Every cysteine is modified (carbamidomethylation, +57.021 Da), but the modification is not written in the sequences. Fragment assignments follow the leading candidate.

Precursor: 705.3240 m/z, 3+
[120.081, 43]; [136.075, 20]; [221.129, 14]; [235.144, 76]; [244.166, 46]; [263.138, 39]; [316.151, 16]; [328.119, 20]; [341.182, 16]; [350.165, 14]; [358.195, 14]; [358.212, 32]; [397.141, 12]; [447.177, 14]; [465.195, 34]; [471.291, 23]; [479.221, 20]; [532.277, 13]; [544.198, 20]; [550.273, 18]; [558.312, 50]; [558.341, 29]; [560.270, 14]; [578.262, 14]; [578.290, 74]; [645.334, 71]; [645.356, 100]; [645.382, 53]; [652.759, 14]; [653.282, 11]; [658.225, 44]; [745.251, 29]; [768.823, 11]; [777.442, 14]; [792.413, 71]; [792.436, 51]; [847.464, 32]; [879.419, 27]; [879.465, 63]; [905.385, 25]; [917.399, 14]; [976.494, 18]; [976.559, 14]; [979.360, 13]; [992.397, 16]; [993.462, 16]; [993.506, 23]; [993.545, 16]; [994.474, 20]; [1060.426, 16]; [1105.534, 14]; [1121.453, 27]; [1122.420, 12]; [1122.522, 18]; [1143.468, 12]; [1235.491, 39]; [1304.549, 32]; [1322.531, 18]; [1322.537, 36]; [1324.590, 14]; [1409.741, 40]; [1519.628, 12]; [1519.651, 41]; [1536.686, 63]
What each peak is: 244.166 -> y2 +PK, 358.212 -> y3 +N, 471.291 -> y4 +I, 645.356 -> y6 +SS, 792.436 -> y7 +F, 879.465 -> y8 +S, 993.506 -> y9 +N, 1122.522 -> y10 +E, 1324.590 -> y12 +DS, 1536.686 -> y14 +PD, 263.138 -> b2 +YV, 350.165 -> b3 +S, 465.195 -> b4 +D, 578.290 -> b5 +L, 905.385 -> b8 +PDD, 1121.453 -> b10 +SE, 1235.491 -> b11 +N, 1322.537 -> b12 +S, 341.182 -> y3-NH3, 1105.534 -> y10-NH3, 1519.651 -> y14-NH3, 917.399 -> y17-H2O 2+, 560.270 -> b5-H2O, 1304.549 -> b12-H2O, 235.144 -> a2, 316.151 -> int. SDL, 658.225 -> int. PDDSEN, 120.081 -> immonium F, 136.075 -> immonium Y
Putative peptide: YVSDLPDDSENSFSSINPK
Match probability: 0.99
Error: +0.7 ppm | Explained intensity: 57% | Species: Fasciola hepatica

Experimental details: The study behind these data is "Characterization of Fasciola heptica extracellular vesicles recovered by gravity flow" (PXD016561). Species sampled: Fasciola hepatica. Extracellular vesicles from 5 h adult worm excretory-secretory culture, concentrated by gravity flow dialysis (1000 kDa) and 0.2 µm filtered; in-solution trypsin digestion, C18 stage tip, nanoLC-ESI-MS/MS on Orbitrap Fusion, Mascot/Scaffold search. Sample conditions: material: extracellular vesicles from excretory-secretory products; time: adult stage, 5 h culture; extract: gravity flow dialysis isolation. The digestion used trypsin.